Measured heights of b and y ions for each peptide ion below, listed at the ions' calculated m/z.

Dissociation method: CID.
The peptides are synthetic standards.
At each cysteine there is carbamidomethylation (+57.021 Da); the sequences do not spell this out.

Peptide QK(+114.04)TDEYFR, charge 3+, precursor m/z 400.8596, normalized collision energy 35
161.597 20 y2++
175.119 220 y1
186.106 10 b2++
243.129 410 y3++
294.143 120 b4++
307.650 80 y4++
322.187 909 y2
358.664 260 b5++
365.164 140 y5++
371.204 70 b2
415.688 40 y6++
440.196 150 b6++
472.251 40 b3
485.251 999 y3
513.730 30 b7++
536.757 30 y7++
587.278 40 b4
614.293 150 y4
716.321 70 b5
830.368 10 y6

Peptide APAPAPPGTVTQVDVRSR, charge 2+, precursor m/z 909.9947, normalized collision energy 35
337.187 40 b4
408.224 60 b5
418.252 20 y3
505.277 20 b6
517.320 699 y4
602.330 20 b7
609.333 20 y11++
632.347 50 y5
657.860 20 y12++
706.386 440 y13++
731.416 20 y6
741.905 60 y14++
760.399 40 b9
779.423 20 b16++
790.431 999 y15++
822.939 10 b17++
825.950 829 y16++
859.474 60 y7
874.476 150 y17++
960.515 50 b11
1059.591 20 y9
1088.573 10 b12
1160.638 20 y10
1187.642 50 b13
1217.660 10 y11
1302.669 579 b14
1314.712 50 y12
1401.737 20 b15
1411.765 110 y13
1482.802 20 y14
1557.838 30 b16
1579.855 30 y15
1644.870 20 b17
1650.892 20 y16

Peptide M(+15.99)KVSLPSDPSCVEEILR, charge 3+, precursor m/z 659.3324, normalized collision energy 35
276.138 30 b2
288.203 40 y2
330.190 10 y5++
375.206 40 b3
379.724 10 y6++
401.287 60 y3
437.721 110 b8++
459.739 70 y7++
462.238 20 b4
486.247 70 b9++
503.255 10 y8++
529.763 50 b10++
530.330 140 y4
551.782 999 y9++
575.322 330 b5
609.778 190 b11++
652.811 30 y11++
672.375 10 b6
701.338 579 y12++
723.834 70 b13++
757.880 40 y13++
758.441 150 y6
759.407 120 b7
788.355 70 b14++
801.396 60 y14++
844.897 40 b15++
850.930 50 y15++
874.434 470 b8
901.439 70 b16++
914.977 20 y16++
918.471 70 y7
1005.503 50 y8
1058.519 30 b10
1102.556 120 y9
1304.615 10 y11

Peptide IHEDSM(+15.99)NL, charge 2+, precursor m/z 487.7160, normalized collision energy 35
246.145 191 y2
251.150 44 b2
365.147 44 b6++
380.193 103 b3
393.180 29 y3
422.169 999 b7++
431.174 176 y7++
495.220 44 b4
582.252 44 b5
595.239 15 y5
724.282 29 y6
729.287 353 b6
843.330 309 b7
861.341 15 y7

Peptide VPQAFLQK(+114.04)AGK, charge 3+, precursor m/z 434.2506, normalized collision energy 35
147.113 40 y1
197.128 60 b2
204.134 200 y2
259.158 50 y4++
275.171 649 y3
323.188 70 y5++
325.187 20 b3
379.730 150 y6++
396.224 380 b4
453.264 30 y7++
488.782 70 y8++
513.790 210 b8++
517.309 649 y4
543.293 609 b5
549.309 40 b9++
552.812 250 y9++
577.819 30 b10++
601.338 999 y10++
645.368 170 y5
656.377 320 b6
758.452 10 y6
784.435 120 b7

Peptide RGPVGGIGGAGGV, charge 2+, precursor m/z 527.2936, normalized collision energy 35
175.108 60 y2
214.130 30 b2
232.129 150 y3
303.166 40 y4
311.183 20 b3
360.188 80 y5
376.214 30 b9++
410.251 400 b4
411.733 140 b10++
417.209 350 y6
440.243 320 b11++
467.272 80 b5
468.754 999 b12++
587.315 60 y8
637.378 490 b7
644.336 230 y9
694.399 180 b8
751.421 130 b9
822.458 519 b10
840.457 20 y11
879.480 230 b11
936.501 150 b12

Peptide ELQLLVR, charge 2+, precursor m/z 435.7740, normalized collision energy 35
175.119 340 y1
243.134 50 b2
274.187 999 y2
314.711 110 y5++
371.193 50 b3
387.271 649 y3
484.277 20 b4
500.355 400 y4
597.361 40 b5
628.414 170 y5
696.429 30 b6

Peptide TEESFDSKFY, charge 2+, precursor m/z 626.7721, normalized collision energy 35
182.081 170 y1
231.098 400 b2
329.150 350 y2
330.155 60 y5++
360.140 190 b3
403.690 10 y6++
447.172 120 b4
457.245 140 y3
462.701 100 b8++
511.727 70 y8++
536.235 709 b9++
544.277 430 y4
576.248 480 y9++
594.241 170 b5
659.304 340 y5
709.268 190 b6
796.300 210 b7
806.372 210 y6
893.404 420 y7
924.395 559 b8
1022.447 729 y8
1071.463 999 b9

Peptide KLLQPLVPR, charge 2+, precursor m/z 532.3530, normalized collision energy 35
175.119 30 y1
242.186 70 b2
272.172 130 y2
290.694 10 b5++
291.192 20 y5++
355.270 90 b3
371.240 30 y3
468.305 20 y8++
483.329 60 b4
484.324 50 y4
580.382 10 b5
581.377 999 y5
693.466 40 b6
709.436 250 y6
792.534 90 b7
822.520 390 y7
889.587 10 b8
935.604 200 y8

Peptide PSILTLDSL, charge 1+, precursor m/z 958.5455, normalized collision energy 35
298.176 60 b3
334.161 10 y3
411.260 160 b4
447.245 20 y4
512.308 230 b5
548.293 100 y5
625.392 330 b6
661.377 140 y6
740.419 999 b7
774.461 60 y7
827.451 889 b8

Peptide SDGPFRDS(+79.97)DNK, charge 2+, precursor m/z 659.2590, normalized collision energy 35
261.156 280 y2
329.608 20 y5++
357.140 80 b4
376.183 30 y3
407.658 10 y6++
471.671 20 b8++
481.192 40 y7++
504.209 30 b5
529.719 40 y8++
543.181 80 y4
558.229 999 y9++
586.206 40 b10++
615.743 150 y10++
775.337 90 b7
814.309 10 y6
942.335 20 b8
961.378 10 y7
1057.362 140 b9
1058.430 50 y8
1171.405 30 b10

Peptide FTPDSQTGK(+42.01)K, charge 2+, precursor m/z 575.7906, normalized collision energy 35
249.123 60 b2
451.733 999 y8++
475.287 10 y4
502.256 20 y9++
690.378 30 y6
805.405 10 y7
902.458 220 y8
1004.468 10 b9

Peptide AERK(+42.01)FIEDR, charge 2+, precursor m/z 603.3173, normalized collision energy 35
175.119 150 y1
201.087 10 b2
290.146 559 y2
340.174 20 y5++
357.188 90 b3
419.188 90 y3
503.277 519 y7++
516.261 20 b8++
527.294 50 b4
532.273 100 y4
567.799 40 y8++
674.362 80 b5
679.341 180 y5
787.446 190 b6
849.446 210 y6
916.489 999 b7
1031.516 889 b8